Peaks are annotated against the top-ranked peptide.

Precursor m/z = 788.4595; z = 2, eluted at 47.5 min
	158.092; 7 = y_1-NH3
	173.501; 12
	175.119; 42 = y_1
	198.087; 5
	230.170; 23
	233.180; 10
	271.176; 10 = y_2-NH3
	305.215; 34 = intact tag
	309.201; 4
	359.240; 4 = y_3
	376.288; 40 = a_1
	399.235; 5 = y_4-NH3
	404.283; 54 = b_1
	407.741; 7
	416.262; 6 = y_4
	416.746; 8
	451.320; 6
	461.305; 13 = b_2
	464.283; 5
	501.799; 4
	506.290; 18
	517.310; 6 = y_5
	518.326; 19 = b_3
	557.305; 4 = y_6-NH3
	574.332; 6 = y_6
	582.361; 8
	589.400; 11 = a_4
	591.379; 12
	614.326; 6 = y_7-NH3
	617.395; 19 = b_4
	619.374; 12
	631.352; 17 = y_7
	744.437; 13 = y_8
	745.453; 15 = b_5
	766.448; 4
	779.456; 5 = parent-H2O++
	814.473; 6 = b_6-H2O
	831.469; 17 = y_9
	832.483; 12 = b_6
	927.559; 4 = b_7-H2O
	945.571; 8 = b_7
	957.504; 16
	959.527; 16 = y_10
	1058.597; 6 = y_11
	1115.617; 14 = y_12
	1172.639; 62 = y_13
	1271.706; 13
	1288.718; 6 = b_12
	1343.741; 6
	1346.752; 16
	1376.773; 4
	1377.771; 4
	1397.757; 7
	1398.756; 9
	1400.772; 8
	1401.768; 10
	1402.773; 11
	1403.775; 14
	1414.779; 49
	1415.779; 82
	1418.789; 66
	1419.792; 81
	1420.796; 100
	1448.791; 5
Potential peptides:
1. (tmtpro)-VGGVQSLGGTGALR, probability 99%
Modifications: a TMTpro tag on the N-terminus | Calculated monoisotopic mass: 1574.9065 Da | Intensity explained: 43% | Bonds covered: 13 of 13 | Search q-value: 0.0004 | Source protein: Aspartate aminotransferase, cytoplasmic (Got1, P13221) | Position in protein: 101-114 | Precursor neutral mass: 1574.904 Da | Residues whose order the peaks leave open: none

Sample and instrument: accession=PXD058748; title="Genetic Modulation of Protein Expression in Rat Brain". Origin (species): Rattus norvegicus. Protein digestion was performed with trypsin. Spectra were recorded on Orbitrap Fusion using HCD fragmentation.